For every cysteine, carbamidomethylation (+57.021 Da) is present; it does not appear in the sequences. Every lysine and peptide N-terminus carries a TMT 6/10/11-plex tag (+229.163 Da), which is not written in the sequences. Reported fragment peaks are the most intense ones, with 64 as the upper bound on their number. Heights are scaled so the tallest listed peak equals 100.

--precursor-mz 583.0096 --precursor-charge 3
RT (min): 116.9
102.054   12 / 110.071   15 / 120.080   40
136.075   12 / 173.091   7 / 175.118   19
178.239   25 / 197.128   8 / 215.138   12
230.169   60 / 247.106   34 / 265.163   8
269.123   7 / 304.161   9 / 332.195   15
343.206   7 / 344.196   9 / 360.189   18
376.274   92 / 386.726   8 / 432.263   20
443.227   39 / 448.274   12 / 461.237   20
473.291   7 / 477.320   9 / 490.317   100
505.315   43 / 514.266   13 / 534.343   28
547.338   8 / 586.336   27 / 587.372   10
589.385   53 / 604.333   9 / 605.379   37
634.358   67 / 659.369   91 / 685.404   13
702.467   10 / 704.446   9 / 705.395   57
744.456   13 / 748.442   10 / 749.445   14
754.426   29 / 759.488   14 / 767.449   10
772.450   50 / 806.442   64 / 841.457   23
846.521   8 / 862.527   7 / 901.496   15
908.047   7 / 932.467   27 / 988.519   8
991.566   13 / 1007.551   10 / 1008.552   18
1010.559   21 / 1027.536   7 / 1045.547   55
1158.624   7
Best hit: AFGPGLESGLVNK
Chance of being right: 99%
Alternatives: none in contention
PTMs: only the fixed ones | Chemical formula: C74[13C]8H133N17[15N]2O22 | Calculated mass: 1746.0082 Da | Precursor error: -0.7 ppm | Share of listed intensity explained: 43% | Bonds covered: 9 of 12 | Stretches of unproven order: A1-F2, G3-G5
Annotated peaks:
102.054   12 = imm E / 110.071   15 = unassigned / 120.080   40 = imm F
136.075   12 = unassigned / 173.091   7 = unassigned / 175.118   19 = unassigned
178.239   25 = unassigned / 197.128   8 = unassigned / 215.138   12 = unassigned
230.169   60 = whole tag / 247.106   34 = unassigned / 265.163   8 = unassigned
269.123   7 = unassigned / 304.161   9 = unassigned / 332.195   15 = unassigned
343.206   7 = unassigned / 344.196   9 = unassigned / 360.189   18 = unassigned
376.274   92 = y1+ / 386.726   8 = unassigned / 432.263   20 = unassigned
443.227   39 = unassigned / 448.274   12 = b2+ / 461.237   20 = unassigned
473.291   7 = y2-NH3+ / 477.320   9 = unassigned / 490.317   100 = y2+
505.315   43 = unassigned / 514.266   13 = unassigned / 534.343   28 = unassigned
547.338   8 = unassigned / 586.336   27 = unassigned / 587.372   10 = unassigned
589.385   53 = y3+ / 604.333   9 = unassigned / 605.379   37 = unassigned
634.358   67 = unassigned / 659.369   91 = b5+ / 685.404   13 = unassigned
702.467   10 = y4+ / 704.446   9 = unassigned / 705.395   57 = unassigned
744.456   13 = a6+ / 748.442   10 = unassigned / 749.445   14 = unassigned
754.426   29 = unassigned / 759.488   14 = y5+ / 767.449   10 = unassigned
772.450   50 = b6+ / 806.442   64 = unassigned / 841.457   23 = unassigned
846.521   8 = y6+ / 862.527   7 = unassigned / 901.496   15 = b7+
908.047   7 = unassigned / 932.467   27 = unassigned / 988.519   8 = b8+
991.566   13 = unassigned / 1007.551   10 = unassigned / 1008.552   18 = unassigned
1010.559   21 = unassigned / 1027.536   7 = b9-H2O+ / 1045.547   55 = b9+
1158.624   7 = b10+
Probable second peptide in the scan: LGGEVSCLVAGTK/3 at m/z 583.67, with y2+ 477.32, y3+ 534.34, b4+ 586.34, y4+ 605.38, b5+ 685.40, y5+ 704.45, b7+ 932.47

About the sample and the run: Sample species: Felis catus. Conditions of this sample: material: kidney cortex. Enzymatic digestion was performed using trypsin. Measurements were performed with Orbitrap Fusion Lumos as the instrument.